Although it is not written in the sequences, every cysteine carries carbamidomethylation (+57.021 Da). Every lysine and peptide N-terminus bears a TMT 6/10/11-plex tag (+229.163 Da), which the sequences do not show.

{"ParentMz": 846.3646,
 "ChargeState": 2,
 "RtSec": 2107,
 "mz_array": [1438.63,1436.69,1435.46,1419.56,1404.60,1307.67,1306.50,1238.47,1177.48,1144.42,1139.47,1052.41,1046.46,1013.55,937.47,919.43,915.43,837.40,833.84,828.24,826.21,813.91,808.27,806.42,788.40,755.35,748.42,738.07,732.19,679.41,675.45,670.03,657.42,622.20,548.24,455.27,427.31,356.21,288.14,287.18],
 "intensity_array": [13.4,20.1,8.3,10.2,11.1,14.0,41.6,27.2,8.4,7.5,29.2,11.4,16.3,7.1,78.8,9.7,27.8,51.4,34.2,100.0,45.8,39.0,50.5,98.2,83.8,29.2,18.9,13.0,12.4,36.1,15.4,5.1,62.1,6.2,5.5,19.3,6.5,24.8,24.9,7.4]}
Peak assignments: y2 +LR at 288.14 | y4 +ME at 548.24 | y5 +M at 679.41 | y6 +E at 808.27 | y7 +E at 937.47 | y8 +D at 1052.41 | y9 +S at 1139.47 | y10 +V at 1238.47 | b1 +G at 287.18 | b5 at 755.35 | b7 +EE at 1013.55 | b8 +M at 1144.42 | b10 +ME at 1404.60 | y7-H2O at 919.43 | b2-H3PO4 at 356.21 | b3-H3PO4 at 455.27 | b4-H2O at 622.20 | b5-H3PO4 at 657.42 | b7-H3PO4 at 915.43 | b8-H3PO4 at 1046.46 | b9-H3PO4 at 1177.48 | b10-H3PO4 at 1306.50 | b11-H3PO4 at 1419.56 | p-H2O(2+) at 837.40
Interpretation: GS[Phospho]VSDEEMMELR (confidence 99%)
Modified residues: phosphorylation on S2
Molecular formula: C62[13C]4H112N16[15N]O28PS2
Theoretical neutral mass: 1690.7146 Da
Intensity explained: 53%
Bond coverage: 9 of 11
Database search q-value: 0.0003
From protein: Plastin-2 (LCP1, P13796)
Taxon: Homo sapiens
Neutral mass: 1690.715 Da

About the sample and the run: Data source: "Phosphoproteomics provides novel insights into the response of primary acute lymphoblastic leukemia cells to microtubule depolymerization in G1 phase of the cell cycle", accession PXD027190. Organism: Homo sapiens. The study asks which protein expression and phosphorylation changes follow microtubule depolymerization by vincristine in G1-phase primary acute lymphoblastic leukemia cells. Elutriated G1 cells were treated with vehicle or vincristine for 12 h, with or without palbociclib pretreatment to block death induction, in biological triplicate and measured by TMT-multiplexed phosphoproteomics and total proteomics. Conditions of this sample: strain: ALL-5 primary acute lymphoblastic leukemia cells; material: cells (G1 phase, elutriated); health: acute lymphoblastic leukemia; medium: Iscove's Modified Dulbecco's Medium with supplements; extract: phosphopeptide enriched (TiO2 and Fe-NTA). The protein sample was treated with trypsin for digestion. For these measurements the instrument was Orbitrap Fusion Lumos. Fragments were measured at unit resolution, so match them within 0.5 m/z.